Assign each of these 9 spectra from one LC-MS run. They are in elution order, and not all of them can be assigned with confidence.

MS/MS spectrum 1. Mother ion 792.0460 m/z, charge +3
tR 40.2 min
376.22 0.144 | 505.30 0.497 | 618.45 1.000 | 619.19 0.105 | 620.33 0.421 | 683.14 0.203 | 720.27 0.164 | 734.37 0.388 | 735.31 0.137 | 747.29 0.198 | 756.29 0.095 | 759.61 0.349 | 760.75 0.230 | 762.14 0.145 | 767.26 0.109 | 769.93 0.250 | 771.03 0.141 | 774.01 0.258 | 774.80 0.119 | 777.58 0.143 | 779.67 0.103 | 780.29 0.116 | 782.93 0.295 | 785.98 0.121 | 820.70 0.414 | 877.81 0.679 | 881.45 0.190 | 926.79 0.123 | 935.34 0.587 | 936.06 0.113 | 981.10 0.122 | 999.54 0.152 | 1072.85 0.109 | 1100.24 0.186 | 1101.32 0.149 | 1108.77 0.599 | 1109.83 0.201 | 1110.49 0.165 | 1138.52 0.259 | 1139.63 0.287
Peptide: (tmt)-FQN(deam)DRTEDEQFNDEK(tmt) (65%) / (tmt)-FQNDRTEDEQFN(deam)DEK(tmt) (15%) / (tmt)-FQNDRTEDEQ(deam)FNDEK(tmt) (5%) / something else (15%)
The fragments leave the site open.
Precursor neutral mass: 2373.116 Da
Peak annotations (first sequence):
376.22  y1
505.30  y2 or b2
620.33  y3 or b3
734.37  y4
747.29  b10++
785.98  parent-H2O+++
820.70  y11++ or b11++
877.81  y12++ or b12++
881.45  y5
935.34  y13++ or b13++
999.54  y14++
1138.52  y7

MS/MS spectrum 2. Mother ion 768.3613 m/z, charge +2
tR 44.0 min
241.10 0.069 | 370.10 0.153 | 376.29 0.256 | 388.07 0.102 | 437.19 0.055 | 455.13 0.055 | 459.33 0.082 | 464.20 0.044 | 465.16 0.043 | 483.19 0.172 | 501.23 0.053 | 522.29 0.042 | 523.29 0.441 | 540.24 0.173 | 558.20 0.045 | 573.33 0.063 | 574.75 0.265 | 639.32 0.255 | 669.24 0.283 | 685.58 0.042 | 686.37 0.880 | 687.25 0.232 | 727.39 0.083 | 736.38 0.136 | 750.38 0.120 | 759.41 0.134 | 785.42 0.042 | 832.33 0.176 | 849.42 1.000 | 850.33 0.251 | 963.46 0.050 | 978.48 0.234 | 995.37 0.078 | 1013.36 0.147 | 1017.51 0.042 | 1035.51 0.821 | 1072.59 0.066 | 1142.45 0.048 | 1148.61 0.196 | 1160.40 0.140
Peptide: EEELGEYYM(ox)K(tmt) (99%)
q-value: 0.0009
Precursor neutral mass: 1534.708 Da
Peak annotations:
241.10  b2-H2O
370.10  b3-H2O
376.29  y1
388.07  b3
483.19  b4-H2O
501.23  b4
523.29  y2
540.24  b5-H2O
558.20  b5
574.75  y7++
639.32  y8++
669.24  b6-H2O
686.37  y3
759.41  parent-H2O++
832.33  b7-H2O
849.42  y4
978.48  y5
995.37  b8-H2O
1013.36  b8
1017.51  y6-H2O
1035.51  y6
1142.45  b9-H2O
1148.61  y7
1160.40  b9

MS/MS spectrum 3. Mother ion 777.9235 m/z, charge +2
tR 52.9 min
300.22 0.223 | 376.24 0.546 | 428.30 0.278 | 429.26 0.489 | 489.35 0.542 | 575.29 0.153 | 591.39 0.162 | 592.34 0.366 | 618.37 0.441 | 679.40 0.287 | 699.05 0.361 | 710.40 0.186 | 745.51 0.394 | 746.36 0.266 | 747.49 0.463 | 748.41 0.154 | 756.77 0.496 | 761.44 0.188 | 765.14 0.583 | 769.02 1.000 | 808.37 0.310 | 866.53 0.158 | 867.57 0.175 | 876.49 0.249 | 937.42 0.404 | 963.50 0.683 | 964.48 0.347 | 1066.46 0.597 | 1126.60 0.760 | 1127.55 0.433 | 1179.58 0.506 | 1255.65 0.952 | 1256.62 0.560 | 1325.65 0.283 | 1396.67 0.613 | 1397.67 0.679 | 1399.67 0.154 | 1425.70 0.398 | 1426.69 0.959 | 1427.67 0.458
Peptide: no reliable match
Precursor neutral mass: 1553.832 Da

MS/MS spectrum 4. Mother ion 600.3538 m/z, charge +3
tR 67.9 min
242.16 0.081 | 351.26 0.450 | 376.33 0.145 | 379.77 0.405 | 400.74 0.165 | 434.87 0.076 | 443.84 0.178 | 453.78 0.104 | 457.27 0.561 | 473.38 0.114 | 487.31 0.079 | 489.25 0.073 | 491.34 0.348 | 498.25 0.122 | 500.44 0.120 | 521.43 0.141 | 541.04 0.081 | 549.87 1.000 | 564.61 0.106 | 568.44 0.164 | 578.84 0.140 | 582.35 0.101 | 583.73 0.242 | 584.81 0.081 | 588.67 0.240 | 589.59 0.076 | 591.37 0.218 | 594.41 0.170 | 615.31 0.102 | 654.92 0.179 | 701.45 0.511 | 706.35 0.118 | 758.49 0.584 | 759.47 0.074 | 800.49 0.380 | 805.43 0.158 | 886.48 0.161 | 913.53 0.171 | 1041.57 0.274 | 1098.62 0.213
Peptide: (tmt)-GTVQGQLQGPIS(fo)K(tmt) (90%)
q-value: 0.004
Precursor neutral mass: 1798.040 Da
Peak annotations:
351.26  y4++
376.33  y1
379.77  y5++
400.74  b6++
434.87  y6-H2O++
443.84  y6++
457.27  b7++
473.38  y2-H2O
487.31  b3
491.34  y2
500.44  y7++
521.43  b8++
541.04  b9-H2O++
549.87  b9++
564.61  y8++
594.41  parent-H2O+++
615.31  b4
654.92  b11++
701.45  y4
706.35  y11++
758.49  y5
759.47  y5 isotope
800.49  b6
886.48  y6
913.53  b7
1041.57  b8
1098.62  b9

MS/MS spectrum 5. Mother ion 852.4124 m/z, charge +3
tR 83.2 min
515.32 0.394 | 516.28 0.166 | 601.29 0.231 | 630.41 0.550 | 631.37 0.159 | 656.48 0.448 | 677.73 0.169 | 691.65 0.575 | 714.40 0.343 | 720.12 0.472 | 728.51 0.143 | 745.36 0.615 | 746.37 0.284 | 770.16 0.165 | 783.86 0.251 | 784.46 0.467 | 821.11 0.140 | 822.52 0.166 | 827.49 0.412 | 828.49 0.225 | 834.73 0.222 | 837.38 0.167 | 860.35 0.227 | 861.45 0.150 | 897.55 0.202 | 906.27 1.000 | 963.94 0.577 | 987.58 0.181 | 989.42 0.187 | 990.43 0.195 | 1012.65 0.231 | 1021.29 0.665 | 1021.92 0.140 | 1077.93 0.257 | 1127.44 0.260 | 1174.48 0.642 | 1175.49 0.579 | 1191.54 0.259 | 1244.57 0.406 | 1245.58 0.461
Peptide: (tmt)-EIELLC(cam)QEHGQEN(deam)DDLVQR (98%)
Precursor neutral mass: 2554.215 Da
Peak annotations:
515.32  y4
516.28  y4 isotope
601.29  b3
630.41  y5
631.37  y5 isotope
656.48  y11++
691.65  b9++
714.40  b4
720.12  b10++
745.36  y6
746.37  y6 isotope
783.86  b11++
827.49  b5
828.49  b5 isotope
860.35  y7
861.45  y7 isotope
906.27  b13++
987.58  b6
989.42  y8
1021.29  b15++
1077.93  b16++
1127.44  b17++
1174.48  y10
1175.49  y10 isotope
1191.54  b18++
1244.57  b8

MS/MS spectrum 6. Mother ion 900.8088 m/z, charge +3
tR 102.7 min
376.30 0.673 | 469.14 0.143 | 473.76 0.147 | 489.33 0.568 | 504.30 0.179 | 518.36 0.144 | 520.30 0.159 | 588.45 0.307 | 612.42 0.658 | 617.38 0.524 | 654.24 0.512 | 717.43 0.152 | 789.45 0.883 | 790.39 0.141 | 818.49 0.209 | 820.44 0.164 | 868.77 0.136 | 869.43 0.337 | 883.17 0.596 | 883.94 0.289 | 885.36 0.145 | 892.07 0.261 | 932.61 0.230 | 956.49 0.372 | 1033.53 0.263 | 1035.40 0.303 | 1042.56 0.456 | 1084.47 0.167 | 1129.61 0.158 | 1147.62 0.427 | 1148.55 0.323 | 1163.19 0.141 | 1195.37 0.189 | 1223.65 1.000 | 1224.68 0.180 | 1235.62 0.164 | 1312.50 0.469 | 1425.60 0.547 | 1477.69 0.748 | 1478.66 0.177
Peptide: (tmt)-SGTTS(fo)ESGALSLEPSHIGDLQK(tmt) (30%) / (tmt)-S(fo)GTTSESGALSLEPSHIGDLQK(tmt) (30%) / (tmt)-SGT(fo)TSESGALSLEPSHIGDLQK(tmt) (15%) / (tmt)-SGTT(fo)SESGALSLEPSHIGDLQK(tmt) (15%) / something else (10%)
The fragments leave the site open.
Precursor neutral mass: 2699.405 Da
Peak annotations (first sequence):
376.30  y1
489.33  y11+++
504.30  y2
518.36  y12+++ or b9++
520.30  y7++
612.42  y9++
617.38  y3
789.45  y5
790.39  y5 isotope
820.44  b6
869.43  y14++
956.49  b17++
1033.53  b19-H2O++
1035.40  b9
1042.56  b19++
1163.19  b21++
1223.65  y9
1224.68  y9 isotope
1235.62  b11
1477.69  b13
1478.66  b13 isotope

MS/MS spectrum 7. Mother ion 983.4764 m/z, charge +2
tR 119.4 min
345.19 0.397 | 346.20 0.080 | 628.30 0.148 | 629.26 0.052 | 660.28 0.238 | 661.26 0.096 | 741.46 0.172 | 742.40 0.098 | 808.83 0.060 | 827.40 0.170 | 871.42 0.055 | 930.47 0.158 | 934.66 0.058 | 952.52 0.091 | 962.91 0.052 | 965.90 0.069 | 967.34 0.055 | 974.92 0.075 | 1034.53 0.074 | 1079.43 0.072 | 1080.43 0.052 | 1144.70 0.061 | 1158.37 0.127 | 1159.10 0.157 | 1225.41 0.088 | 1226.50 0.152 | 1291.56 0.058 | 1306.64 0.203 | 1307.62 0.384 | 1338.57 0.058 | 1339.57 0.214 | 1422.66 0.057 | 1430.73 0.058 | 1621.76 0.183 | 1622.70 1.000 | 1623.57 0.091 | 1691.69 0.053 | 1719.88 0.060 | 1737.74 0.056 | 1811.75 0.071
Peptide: (tmt)-N(deam)AEDC(cam)LYELPENIR (70%) / something else (30%)
Precursor neutral mass: 1964.938 Da
Peak annotations:
345.19  b1
628.30  y5
629.26  y5 isotope
660.28  b4
661.26  b4 isotope
741.46  y6
742.40  y6 isotope
1079.43  b7-NH3
1080.43  b7-NH3 isotope
1225.41  b8
1306.64  y10
1338.57  b9
1621.76  y13

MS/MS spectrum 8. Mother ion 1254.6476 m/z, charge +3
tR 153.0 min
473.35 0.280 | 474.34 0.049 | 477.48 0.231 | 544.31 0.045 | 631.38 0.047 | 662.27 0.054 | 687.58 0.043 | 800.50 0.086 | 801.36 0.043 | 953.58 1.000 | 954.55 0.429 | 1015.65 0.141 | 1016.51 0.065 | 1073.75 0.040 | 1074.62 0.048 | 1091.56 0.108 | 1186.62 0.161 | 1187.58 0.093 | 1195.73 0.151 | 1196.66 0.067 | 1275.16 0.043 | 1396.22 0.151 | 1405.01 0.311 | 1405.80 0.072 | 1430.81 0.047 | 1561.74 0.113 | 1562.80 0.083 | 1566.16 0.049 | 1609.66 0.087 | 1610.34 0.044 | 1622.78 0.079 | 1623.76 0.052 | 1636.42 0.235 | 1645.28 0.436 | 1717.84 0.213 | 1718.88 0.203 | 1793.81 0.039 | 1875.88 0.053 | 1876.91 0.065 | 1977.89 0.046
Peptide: (tmt)-SQEILSQGNPFMGVSATAVSSSSAGGQPPQSAPK(tmt) as its M+1 isotope (75%) / (tmt)-SQEILSQGN(deam)PFMGVSATAVSSSSAGGQPPQSAPK(tmt) (10%) / something else (15%)
Either deamidation, or the instrument picked a heavier isotope.
Precursor neutral mass: 3760.921 Da (M+1 peak)
Peak annotations (first sequence):
473.35  y2
474.34  y2 isotope
477.48  y7++
544.31  y3
631.38  y4
687.58  b4
800.50  b5
801.36  b5 isotope
953.58  y7
954.55  y7 isotope
1015.65  b7 or b18-H2O++
1091.56  y22-H2O++
1186.62  b9
1187.58  b9 isotope
1195.73  y10
1196.66  y10 isotope
1405.01  b27++
1430.81  b11
1561.74  b12
1562.80  b12 isotope
1609.66  b31++
1645.28  b32++
1717.84  b14
1718.88  b14 isotope
1875.88  b16
1876.91  b16 isotope

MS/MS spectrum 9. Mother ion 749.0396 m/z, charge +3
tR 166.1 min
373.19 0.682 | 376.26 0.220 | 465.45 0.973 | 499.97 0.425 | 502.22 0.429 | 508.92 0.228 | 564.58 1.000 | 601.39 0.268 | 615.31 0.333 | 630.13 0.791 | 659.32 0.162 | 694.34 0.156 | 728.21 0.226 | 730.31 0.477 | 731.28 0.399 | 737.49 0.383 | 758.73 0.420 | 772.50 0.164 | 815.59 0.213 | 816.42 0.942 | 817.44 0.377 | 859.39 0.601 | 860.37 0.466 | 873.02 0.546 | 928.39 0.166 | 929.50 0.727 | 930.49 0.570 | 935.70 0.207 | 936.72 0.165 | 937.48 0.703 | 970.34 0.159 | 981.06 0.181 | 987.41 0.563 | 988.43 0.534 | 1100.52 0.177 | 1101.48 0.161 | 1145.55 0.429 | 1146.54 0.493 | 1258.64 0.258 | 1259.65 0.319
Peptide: (tmt)-ELESQISELQEDLES(-h2o)ER (55%) / (tmt)-ELESQISELQEDLESE(-h2o)R (30%) / something else (15%)
The fragments leave the site open.
Precursor neutral mass: 2244.097 Da
Peak annotations (first sequence):
373.19  y3
502.22  y4
508.92  b7++
601.39  b3
615.31  y5
630.13  b9++
694.34  b10++
730.31  y6
758.73  b11++
816.42  b5
817.44  b5 isotope
859.39  y7
929.50  b6
970.34  y8-NH3
987.41  y8
1100.52  y9
1145.55  b8
1258.64  b9

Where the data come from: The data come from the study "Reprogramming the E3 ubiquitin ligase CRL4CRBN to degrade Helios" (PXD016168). Sample organism: Homo sapiens. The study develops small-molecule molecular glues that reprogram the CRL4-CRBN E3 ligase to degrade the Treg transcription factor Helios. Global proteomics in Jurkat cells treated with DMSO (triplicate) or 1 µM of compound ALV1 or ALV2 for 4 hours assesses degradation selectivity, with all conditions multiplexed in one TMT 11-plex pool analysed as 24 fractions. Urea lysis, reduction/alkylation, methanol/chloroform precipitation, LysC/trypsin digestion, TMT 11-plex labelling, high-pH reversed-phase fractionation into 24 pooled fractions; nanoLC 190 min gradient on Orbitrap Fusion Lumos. The sample: run type: fraction series; strain: Jurkat; material: cells; health: T-cell acute lymphoblastic leukemia cell line; time: 4 hours; tmt channels: vehicle (DMSO) x3, ALV1 1 µM, ALV2 1 µM; fraction: 2. Digestion of the proteins employed trypsin. Acquired on Orbitrap Fusion Lumos with CID. Fragment m/z values are accurate only to about 0.5.